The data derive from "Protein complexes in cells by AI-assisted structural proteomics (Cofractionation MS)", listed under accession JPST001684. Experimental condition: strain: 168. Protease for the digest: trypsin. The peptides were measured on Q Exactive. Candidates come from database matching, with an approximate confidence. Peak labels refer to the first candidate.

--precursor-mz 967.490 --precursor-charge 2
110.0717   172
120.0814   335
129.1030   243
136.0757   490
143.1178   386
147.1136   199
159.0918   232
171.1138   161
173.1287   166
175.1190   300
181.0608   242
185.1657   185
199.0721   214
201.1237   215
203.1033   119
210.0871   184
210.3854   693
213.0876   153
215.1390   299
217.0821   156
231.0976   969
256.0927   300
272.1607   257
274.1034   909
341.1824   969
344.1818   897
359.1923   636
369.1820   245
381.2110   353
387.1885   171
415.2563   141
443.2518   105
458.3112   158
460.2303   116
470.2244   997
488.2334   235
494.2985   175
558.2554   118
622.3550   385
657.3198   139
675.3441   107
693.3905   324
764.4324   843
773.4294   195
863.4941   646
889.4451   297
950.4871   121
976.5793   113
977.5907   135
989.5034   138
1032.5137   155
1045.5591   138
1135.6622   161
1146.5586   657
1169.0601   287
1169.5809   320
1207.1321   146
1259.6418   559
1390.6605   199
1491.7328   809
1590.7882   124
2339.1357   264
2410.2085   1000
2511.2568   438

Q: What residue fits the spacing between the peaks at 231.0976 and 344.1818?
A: The gap comes to 113.0842. The residue that fits is leucine or isoleucine (L/I), residue mass 113.0841.

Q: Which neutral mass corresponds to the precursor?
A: 1932.965 Da, which is the difference m/z − 1.00728 multiplied by 2.

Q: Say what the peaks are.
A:
* 159.0918 = immonium W
* 175.1190 = y1
* 203.1033 = a2
* 213.0876 = b2-H2O
* 231.0976 = b2
* 344.1818 = b3
* 415.2563 = a4
* 443.2518 = b4
* 458.3112 = y4
* 657.3198 = b6-H2O
* 675.3441 = b6
* 773.4294 = y6
* 989.5034 = b9
* 1032.5137 = y9
* 1146.5586 = y10
* 1259.6418 = y11
* 1390.6605 = y12
* 1491.7328 = y13
* 1590.7882 = y14

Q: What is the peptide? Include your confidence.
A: TELVTMINSGDWEGLLR (confidence 99%)

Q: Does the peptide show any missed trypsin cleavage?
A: Zero missed sites.

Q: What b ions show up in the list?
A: b2, b3, b4, b6 and b9.